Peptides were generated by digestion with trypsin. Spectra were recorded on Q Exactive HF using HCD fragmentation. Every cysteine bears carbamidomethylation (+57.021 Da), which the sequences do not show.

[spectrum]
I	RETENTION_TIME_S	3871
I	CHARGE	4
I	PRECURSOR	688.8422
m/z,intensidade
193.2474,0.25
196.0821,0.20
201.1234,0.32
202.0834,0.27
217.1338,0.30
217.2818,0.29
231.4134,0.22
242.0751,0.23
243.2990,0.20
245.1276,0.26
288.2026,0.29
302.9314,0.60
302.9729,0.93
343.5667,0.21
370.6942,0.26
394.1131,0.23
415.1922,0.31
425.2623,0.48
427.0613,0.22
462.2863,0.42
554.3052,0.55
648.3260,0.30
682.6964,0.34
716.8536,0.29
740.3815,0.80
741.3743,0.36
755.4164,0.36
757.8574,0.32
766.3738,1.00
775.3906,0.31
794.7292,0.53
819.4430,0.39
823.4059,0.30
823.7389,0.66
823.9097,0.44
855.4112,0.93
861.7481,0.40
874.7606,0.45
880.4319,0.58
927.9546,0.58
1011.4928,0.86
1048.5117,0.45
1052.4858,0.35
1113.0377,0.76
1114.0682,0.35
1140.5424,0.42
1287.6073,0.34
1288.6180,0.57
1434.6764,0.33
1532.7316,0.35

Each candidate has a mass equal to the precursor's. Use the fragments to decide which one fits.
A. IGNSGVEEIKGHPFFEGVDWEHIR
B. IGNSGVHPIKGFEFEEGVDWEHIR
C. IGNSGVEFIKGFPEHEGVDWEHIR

Option A. Matching b and y ions: 16 for A, 12 for B and 13 for C.

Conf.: 0.99
Interpreted peaks: 288.2026 [y2] | 425.2623 [y3] | 554.3052 [y4] | 740.3815 [y5] | 370.6942 [y5++] | 855.4112 [y6] | 1011.4928 [y8] | 1140.5424 [y9] | 1287.6073 [y10] | 1434.6764 [y11] | 766.3738 [y12++] | 1048.5117 [y17++] | 1113.0377 [y18++] | 775.3906 [y19+++] | 823.4059 [y21+++] | 880.4319 [y23+++] | 757.8574 [y12-NH3++] | 202.0834 [internal NS] | 217.1338 [internal PF-CO] | 245.1276 [internal PF] | 823.7389 [y21+++ iso1]